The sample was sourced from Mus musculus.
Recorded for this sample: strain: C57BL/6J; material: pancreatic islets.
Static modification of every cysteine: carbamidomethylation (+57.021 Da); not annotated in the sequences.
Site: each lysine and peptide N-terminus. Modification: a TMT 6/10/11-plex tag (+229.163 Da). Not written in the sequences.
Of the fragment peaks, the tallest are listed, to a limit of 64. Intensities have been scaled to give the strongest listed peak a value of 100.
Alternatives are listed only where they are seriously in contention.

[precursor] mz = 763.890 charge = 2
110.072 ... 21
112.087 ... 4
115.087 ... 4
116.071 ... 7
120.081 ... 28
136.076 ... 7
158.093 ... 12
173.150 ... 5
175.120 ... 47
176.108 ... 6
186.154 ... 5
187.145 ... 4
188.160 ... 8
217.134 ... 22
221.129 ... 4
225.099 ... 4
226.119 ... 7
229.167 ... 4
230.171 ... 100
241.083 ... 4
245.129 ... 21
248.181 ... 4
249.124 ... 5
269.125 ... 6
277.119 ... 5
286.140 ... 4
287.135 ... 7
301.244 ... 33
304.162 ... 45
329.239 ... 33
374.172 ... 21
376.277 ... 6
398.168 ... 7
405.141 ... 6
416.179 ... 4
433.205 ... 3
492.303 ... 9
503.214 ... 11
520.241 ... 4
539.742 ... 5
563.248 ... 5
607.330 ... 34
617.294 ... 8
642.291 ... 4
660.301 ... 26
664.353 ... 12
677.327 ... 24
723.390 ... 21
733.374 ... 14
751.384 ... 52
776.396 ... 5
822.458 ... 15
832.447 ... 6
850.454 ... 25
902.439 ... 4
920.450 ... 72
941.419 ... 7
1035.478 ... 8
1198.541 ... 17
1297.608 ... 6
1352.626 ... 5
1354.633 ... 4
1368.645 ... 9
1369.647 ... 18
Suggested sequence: VYN(deam)GSVPFEER
Assignment confidence: 0.99
PTMs: deamidation on N3
Theoretical neutral mass: 1525.7616 Da
Matched intensity: 80%
Bond coverage: 9 of 10
Protein's organism: Mus musculus
Neutral mass: 1525.765 Da
Order taken from the database: P7-F8
Peaks accounted for:
y(1): 175.120
y(2): 304.162
y(3): 433.205
y(5): 677.327
y(6): 776.396
y(8): 920.450
y(9): 1035.478
y(10): 1198.541
b(1): 329.239
b(2): 492.303
b(3): 607.330
b(4): 664.353
b(5): 751.384
b(6): 850.454
y(1)-NH3: 158.093
y(2)-NH3: 287.135
y(3)-NH3: 416.179
y(4)-NH3: 563.248
y(5)-NH3: 660.301
y(8)-H2O: 902.439
b(5)-H2O: 733.374
b(6)-H2O: 832.447
a(1): 301.244
a(5): 723.390
a(6): 822.458
int PF-CO: 217.134
int PF: 245.129
int FE-CO: 249.124
int FE: 277.119
int PFE: 374.172
int PFEE: 503.214
imm. R-NH3: 112.087
imm. F: 120.081
imm. Y: 136.076
cleaved tag: 230.171